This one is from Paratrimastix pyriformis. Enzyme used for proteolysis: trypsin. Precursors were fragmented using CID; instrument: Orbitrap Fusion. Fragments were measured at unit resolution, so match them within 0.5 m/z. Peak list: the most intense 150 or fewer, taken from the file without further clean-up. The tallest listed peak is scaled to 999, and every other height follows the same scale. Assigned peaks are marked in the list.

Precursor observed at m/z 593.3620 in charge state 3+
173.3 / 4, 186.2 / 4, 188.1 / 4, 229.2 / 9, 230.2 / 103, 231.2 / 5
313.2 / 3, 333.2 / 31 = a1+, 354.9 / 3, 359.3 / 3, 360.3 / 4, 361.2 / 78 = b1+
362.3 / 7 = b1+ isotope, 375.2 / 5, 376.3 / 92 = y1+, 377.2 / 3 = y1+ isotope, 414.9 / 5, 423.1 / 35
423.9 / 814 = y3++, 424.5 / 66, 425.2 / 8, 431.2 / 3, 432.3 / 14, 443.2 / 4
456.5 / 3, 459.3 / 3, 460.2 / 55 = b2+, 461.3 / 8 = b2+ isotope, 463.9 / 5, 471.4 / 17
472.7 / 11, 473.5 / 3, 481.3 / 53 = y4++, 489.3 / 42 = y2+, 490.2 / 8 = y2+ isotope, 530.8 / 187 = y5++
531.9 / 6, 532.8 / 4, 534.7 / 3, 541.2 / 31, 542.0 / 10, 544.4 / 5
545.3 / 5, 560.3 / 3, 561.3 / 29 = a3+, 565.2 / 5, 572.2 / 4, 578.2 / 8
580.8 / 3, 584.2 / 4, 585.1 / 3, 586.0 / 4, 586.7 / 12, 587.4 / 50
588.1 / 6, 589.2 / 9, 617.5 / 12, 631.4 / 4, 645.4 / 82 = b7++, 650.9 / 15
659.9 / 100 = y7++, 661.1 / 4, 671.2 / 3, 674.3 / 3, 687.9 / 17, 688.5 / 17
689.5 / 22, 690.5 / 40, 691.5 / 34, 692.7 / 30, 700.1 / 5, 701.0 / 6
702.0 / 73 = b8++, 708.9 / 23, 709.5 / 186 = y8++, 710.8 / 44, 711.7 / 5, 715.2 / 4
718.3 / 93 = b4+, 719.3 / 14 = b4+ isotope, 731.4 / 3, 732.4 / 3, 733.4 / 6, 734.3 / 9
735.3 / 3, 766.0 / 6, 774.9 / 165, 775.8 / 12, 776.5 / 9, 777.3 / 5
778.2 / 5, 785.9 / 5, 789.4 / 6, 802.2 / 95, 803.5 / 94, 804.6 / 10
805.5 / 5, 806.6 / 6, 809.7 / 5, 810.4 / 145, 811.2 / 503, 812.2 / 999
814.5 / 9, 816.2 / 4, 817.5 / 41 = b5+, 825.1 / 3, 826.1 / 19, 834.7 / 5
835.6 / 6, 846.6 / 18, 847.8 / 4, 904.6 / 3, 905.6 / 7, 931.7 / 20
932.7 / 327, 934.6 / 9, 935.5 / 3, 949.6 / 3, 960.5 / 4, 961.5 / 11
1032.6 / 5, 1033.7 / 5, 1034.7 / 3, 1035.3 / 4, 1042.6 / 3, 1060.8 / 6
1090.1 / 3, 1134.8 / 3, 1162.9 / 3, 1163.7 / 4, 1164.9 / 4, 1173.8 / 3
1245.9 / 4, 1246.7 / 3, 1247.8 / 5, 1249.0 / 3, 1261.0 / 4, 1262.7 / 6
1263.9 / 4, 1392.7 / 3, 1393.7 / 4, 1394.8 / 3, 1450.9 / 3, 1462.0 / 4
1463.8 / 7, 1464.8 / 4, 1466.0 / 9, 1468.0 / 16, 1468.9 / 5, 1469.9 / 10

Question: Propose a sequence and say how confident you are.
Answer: [TMT6plex]-MVEEVDK[TMT6plex]LK[TMT6plex]
Estimated probability: 0.99
Lower-ranked matches: n/a

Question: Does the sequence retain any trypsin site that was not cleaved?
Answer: The chain stayed uncut after K7, which makes 1.

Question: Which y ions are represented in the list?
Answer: y1, y2, y3, y4, y5, y7 and y8.